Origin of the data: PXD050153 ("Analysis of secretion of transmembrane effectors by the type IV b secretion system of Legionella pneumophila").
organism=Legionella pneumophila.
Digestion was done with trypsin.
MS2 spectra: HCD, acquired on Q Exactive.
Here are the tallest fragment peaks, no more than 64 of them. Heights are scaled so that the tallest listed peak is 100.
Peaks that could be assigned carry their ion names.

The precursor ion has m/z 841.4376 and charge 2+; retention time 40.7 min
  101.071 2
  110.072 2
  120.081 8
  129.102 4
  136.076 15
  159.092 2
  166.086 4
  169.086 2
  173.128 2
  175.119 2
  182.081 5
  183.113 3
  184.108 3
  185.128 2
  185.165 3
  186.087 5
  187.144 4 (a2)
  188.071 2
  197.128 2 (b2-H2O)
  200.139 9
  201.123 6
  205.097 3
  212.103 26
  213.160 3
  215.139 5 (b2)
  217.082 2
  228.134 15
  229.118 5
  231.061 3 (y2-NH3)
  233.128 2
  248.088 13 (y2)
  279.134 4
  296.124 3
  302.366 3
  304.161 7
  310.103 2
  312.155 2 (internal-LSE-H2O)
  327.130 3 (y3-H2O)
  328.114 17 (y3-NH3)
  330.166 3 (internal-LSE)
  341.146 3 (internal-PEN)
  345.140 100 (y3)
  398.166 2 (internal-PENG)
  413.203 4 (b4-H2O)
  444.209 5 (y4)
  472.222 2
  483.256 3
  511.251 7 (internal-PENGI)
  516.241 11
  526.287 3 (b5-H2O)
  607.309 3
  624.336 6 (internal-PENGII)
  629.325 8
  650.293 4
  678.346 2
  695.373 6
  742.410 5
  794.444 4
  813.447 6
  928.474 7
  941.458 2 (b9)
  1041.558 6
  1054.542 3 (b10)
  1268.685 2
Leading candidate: TLSELPENGIIAVPND
ID confidence: low
Competing matches: TLSELPENGLIAVPND - low
I/L variants: identical fragment masses.